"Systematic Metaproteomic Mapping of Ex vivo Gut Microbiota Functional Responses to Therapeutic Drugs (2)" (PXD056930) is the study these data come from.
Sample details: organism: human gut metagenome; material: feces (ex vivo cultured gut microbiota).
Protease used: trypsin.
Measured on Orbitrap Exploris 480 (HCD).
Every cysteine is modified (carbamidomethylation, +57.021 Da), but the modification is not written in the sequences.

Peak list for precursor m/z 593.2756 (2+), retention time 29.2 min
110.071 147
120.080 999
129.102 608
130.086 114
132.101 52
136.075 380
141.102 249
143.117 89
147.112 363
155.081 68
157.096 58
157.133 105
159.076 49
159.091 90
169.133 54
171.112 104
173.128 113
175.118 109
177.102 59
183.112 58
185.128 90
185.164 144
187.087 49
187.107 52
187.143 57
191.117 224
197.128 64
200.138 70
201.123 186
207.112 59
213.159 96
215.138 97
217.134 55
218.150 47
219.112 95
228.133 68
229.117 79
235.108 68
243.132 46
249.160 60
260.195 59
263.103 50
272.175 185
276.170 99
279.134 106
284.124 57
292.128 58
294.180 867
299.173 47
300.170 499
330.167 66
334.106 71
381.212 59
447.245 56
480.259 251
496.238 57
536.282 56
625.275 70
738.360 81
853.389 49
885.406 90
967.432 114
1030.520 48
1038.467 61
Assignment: FANDLEEYGK
Match probability: 0.99
Close rivals: nothing close
Modifications: none
Formula: C53H76N12O19
Mass error: +1.4 ppm
Share of listed intensity explained: 37%
Bonds covered: 7 of 9
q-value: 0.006
Order not shown by the fragments: E7-G9
Annotation:
110.071 147 unassigned
120.080 999 F immonium
129.102 608 y_1-H2O
130.086 114 y_1-NH3
132.101 52 unassigned
136.075 380 Y immonium
141.102 249 unassigned
143.117 89 unassigned
147.112 363 y_1
155.081 68 unassigned
157.096 58 unassigned
157.133 105 unassigned
159.076 49 unassigned
159.091 90 unassigned
169.133 54 unassigned
171.112 104 unassigned
173.128 113 unassigned
175.118 109 unassigned
177.102 59 unassigned
183.112 58 unassigned
185.128 90 unassigned
185.164 144 unassigned
187.087 49 unassigned
187.107 52 y_2-NH3
187.143 57 unassigned
191.117 224 a_2
197.128 64 unassigned
200.138 70 unassigned
201.123 186 unassigned
207.112 59 unassigned
213.159 96 unassigned
215.138 97 unassigned
217.134 55 unassigned
218.150 47 unassigned
219.112 95 b_2
228.133 68 unassigned
229.117 79 unassigned
235.108 68 unassigned
243.132 46 unassigned
249.160 60 unassigned
260.195 59 unassigned
263.103 50 unassigned
272.175 185 unassigned
276.170 99 unassigned
279.134 106 unassigned
284.124 57 unassigned
292.128 58 unassigned
294.180 867 unassigned
299.173 47 unassigned
300.170 499 unassigned
330.167 66 unassigned
334.106 71 unassigned
381.212 59 unassigned
447.245 56 unassigned
480.259 251 unassigned
496.238 57 y_4
536.282 56 unassigned
625.275 70 y_5
738.360 81 y_6
853.389 49 y_7
885.406 90 unassigned
967.432 114 y_8
1030.520 48 unassigned
1038.467 61 y_9